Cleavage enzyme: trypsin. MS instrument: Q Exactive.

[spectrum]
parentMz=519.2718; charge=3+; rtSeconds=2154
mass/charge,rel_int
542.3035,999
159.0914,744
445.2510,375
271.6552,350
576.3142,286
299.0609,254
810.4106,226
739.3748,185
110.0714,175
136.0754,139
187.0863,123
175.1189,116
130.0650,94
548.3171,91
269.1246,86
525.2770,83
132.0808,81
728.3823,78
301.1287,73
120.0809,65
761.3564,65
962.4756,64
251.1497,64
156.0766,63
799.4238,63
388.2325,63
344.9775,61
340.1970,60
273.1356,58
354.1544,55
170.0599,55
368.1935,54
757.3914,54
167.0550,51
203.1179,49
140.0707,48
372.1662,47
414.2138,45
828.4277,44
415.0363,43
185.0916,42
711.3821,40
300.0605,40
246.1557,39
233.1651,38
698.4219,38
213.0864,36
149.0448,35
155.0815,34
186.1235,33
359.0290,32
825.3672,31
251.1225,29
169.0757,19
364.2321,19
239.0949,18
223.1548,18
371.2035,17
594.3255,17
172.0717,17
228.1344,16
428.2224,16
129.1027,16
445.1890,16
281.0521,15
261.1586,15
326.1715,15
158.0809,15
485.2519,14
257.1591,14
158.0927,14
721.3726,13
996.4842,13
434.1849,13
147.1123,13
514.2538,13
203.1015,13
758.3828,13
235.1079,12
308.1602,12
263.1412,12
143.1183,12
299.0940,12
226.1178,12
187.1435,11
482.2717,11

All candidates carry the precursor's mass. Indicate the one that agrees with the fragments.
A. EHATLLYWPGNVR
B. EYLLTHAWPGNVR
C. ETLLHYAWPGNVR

C, namely ETLLHYAWPGNVR. Matched ions (b and y): 7 for A, 9 for B and 11 for C.

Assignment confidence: almost certain, 99%
Fragment annotation:
immonium H 110.07
immonium Y 136.08
int PG 155.08
y1-NH3 158.09
immonium W 159.09
int GN 172.07
y1 175.12
a2 203.10
b2-H2O 213.09
int LH-CO 223.15
int YA 235.11
int LH 251.15
y2-NH3 257.16
y5-NH3 2+ 263.14
int PGN 269.12
y5 2+ 271.66
int HY-CO 273.14
int HY 301.13
b3-H2O 326.17
int LLH 364.23
int PGNV 368.19
y3-NH3 371.20
int HYA 372.17
y3 388.23
int LHY 414.21
y4-NH3 428.22
y4 445.25
int LHYA 485.25
y5-NH3 525.28
y5 542.30
b5-H2O 576.31
b5 594.33
y6 728.38
b6-H2O 739.37
b6 757.39
y7 799.42
b7-H2O 810.41
b7 828.43
y8 962.48
b8-H2O 996.48